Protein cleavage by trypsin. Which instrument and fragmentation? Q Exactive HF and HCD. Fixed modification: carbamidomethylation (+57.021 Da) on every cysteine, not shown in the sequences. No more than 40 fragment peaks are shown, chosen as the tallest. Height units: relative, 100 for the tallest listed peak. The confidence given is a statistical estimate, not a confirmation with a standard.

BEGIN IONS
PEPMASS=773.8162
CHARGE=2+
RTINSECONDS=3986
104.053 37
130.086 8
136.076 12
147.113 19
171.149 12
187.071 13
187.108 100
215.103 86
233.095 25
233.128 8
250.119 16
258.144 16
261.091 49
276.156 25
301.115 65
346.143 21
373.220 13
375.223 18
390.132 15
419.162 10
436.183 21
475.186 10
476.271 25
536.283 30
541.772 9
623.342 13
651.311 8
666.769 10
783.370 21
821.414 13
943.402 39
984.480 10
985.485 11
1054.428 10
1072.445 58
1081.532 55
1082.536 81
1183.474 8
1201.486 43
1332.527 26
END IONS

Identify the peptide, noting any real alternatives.
DVMEECCFTVEK (0.99)

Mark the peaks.
187.11 (a2), 215.10 (b2), 1072.45 (y8), 261.09 (int(ME)), 1201.49 (y9), 943.40 (y7), 104.05 (Imm-M), 1332.53 (y10), 276.16 (y2), 476.27 (y4), 233.10 (int(ME-CO)), 783.37 (y6), 346.14 (b3), 147.11 (y1), 375.22 (y3), 258.14 (y2-H2O), 390.13 (int(MEE)), 623.34 (y5), 475.19 (b4), 1054.43 (y8-H2O), 666.77 (y10(2+)), 1183.47 (y9-H2O), 130.09 (y1-NH3)
Probably mixed in: ADNYPYGIDYPTR/2 at m/z 772.85, with 187.07 (b2), 301.12 (b3), 373.22 (y3), 536.28 (y4), 651.31 (y5), 821.41 (y7), 984.48 (y8), 1081.53 (y9)